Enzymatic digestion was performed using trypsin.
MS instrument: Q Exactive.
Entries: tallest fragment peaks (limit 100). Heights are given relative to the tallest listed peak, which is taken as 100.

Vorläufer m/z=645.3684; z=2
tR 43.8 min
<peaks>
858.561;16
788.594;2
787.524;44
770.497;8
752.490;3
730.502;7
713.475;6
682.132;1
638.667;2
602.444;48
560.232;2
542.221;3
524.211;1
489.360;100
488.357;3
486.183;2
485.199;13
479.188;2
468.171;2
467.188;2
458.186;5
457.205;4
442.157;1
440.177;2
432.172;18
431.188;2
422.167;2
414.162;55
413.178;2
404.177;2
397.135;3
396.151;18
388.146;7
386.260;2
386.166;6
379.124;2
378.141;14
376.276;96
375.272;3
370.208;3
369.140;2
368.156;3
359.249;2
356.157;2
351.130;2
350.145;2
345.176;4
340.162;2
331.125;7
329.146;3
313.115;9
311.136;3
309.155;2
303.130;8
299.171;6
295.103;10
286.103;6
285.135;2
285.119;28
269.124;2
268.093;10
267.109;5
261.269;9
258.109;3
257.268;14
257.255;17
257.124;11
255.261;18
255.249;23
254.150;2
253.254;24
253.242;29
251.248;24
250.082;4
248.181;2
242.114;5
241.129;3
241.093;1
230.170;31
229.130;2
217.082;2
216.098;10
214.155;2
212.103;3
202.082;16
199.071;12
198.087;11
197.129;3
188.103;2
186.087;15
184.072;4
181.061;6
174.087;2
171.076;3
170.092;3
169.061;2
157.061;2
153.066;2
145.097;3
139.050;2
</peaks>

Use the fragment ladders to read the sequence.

Precursor: m/z 645.3684; charge: 2+; neutral mass: 1288.722 Da.

The y ladder begins at 19.018 (water plus a proton) and is read from the C-terminus:
y1 376.276: +357.258 = K(+229.16)
y2 489.360: +113.084 = L/I
y3 602.444: +113.084 = L/I
y4 730.502: +128.058 = Q
y5 787.524: +57.022 = G
y6 858.561: +71.037 = A
The last y ion falls 431.17 short of MH+, which corresponds to an unresolved gap

Here is the b series, read from the N-terminus and starting from a proton (1.007):
b2 217.082: +216.075 = a gap that could be C + L/I, or D + T, or E + S
b3 331.125: +114.043 = N
b4 432.172: +101.047 = T
b ion 560.232: +128.060 = a gap that could be Q, or A + G

Together the steps give <216.075>NTAGQLLK[TMT6plex], with each open stretch written as its mass. L is written for L/I.

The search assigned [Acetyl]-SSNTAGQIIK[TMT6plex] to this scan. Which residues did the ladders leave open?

- [Acetyl]-SS: calculated 216.075, observed 216.075
The whole peptide comes to 1288.719 Da, against 1288.722 measured.

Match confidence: 99%
Peak assignments:
y2	489.360
y1	376.276
b4-H2O	414.162
y3	602.444
y5	787.524
tag ion	230.170
b4	432.172
internal SN	202.082
y6	858.561
internal GQ	186.087
b5-H2O	485.199
b2-H2O	199.071
internal AGQ	257.124
internal NT-H2O	198.087
internal NT	216.098
b3-H2O	313.115
a3	303.130
y5-NH3	770.497
b3	331.125
y4	730.502
y4-NH3	713.475
internal GQI	299.171
internal SN-H2O	184.072
b6-H2O	542.221
internal AGQI	370.208
y1-NH3	359.249
a4	404.177
b2	217.082
b6	560.232
b5-NH3	486.183
internal NT-CO	188.103
internal SN-CO	174.087